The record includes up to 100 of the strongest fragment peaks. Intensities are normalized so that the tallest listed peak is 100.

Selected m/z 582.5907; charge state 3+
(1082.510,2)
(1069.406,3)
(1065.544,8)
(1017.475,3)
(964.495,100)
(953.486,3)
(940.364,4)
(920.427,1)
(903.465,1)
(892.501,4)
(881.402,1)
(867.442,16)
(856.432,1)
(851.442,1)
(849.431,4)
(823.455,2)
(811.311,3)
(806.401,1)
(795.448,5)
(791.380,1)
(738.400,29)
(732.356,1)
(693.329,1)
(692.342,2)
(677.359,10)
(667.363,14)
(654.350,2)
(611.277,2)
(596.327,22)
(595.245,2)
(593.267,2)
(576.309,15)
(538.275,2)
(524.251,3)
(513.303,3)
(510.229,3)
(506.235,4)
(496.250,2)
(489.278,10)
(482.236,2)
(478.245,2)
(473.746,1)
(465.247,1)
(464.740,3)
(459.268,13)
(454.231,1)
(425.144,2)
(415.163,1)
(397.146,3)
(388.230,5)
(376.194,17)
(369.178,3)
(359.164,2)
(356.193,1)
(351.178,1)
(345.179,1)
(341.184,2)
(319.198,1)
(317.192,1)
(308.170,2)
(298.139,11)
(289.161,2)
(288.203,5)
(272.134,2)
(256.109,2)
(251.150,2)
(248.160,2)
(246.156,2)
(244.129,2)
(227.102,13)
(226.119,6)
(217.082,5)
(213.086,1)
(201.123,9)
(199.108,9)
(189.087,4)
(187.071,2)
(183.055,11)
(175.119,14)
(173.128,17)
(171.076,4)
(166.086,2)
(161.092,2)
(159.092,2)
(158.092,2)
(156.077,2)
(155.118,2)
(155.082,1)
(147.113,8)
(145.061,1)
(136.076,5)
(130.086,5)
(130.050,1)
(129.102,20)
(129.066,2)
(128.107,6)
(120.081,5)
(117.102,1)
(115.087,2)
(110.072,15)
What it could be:
- TDGLHN[Deamidated]GDEETSISNR - 95%
Elemental formula: C68H108N22O32
Monoisotopic mass: 1744.7500 Da
Mass error: +0.2 ppm
Share of listed intensity explained: 22%
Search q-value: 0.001
Precursor neutral mass: 1744.750 Da
Ions assigned: 110.072 (immonium H); 158.092 (y1-NH3); 175.119 (y1); 189.087 (a2); 217.082 (b2); 272.134 (y2-NH3); 289.161 (y2); 308.170 (int. GLH); 359.164 (y3-NH3); 369.178 (b4-H2O); 376.194 (y3); 425.144 (int. HN[Deamidated]GD); 489.278 (y4); 496.250 (a5); 506.235 (b5-H2O); 524.251 (b5); 576.309 (y5); 677.359 (y6); 806.401 (y7); 940.364 (b9); 1069.406 (b10)

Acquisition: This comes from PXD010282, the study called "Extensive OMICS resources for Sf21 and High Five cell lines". The study's record names Spodoptera frugiperda and Trichoplusia ni. Sample conditions: strain: Sf21; material: cells; extract: tryptic peptides, high pH reversed-phase prefractionated; method: MaxQuant Andromeda peak list, HCD FTMS. Digestion: trypsin. Where isotope peaks gave a fragment's charge, it was converted to its singly charged m/z.